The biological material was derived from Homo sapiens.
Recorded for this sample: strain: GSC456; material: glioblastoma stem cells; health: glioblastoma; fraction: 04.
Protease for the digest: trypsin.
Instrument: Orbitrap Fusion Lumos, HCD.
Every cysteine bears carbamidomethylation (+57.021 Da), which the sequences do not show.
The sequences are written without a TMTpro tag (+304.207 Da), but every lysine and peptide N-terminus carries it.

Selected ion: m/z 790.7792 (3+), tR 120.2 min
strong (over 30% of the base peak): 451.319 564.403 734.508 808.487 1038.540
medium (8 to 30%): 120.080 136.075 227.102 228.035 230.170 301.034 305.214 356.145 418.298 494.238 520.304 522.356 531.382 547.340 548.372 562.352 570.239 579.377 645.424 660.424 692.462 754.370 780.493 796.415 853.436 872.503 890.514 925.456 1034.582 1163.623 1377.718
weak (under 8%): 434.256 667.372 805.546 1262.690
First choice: LLNYPEEVDCVGLIK
Posterior probability: 99%
PTMs: only the fixed ones; Molecular formula: C95[13C]14H178N20[15N]4O31S; Mass error: -0.2 ppm; Bonds covered: 11 of 14; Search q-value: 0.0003; Source protein: Centrosomal protein of 44 kDa (CEP44, Q9C0F1); Protein positions: 19-33; Order taken from the database: P5-E6, C10-V11, G12-L13
Assignments: imm. Y at 136.075, internal PE at 227.102, whole tag at 305.214, internal PEE at 356.145, b1 at 418.298, y1 at 451.319, b2 at 531.382, y2 at 564.403, internal PEEVD at 570.239, b3 at 645.424, y4 at 734.508, a4 at 780.493, b4 at 808.487, b6 at 1034.582, b7 at 1163.623, b8 at 1262.690, b9 at 1377.718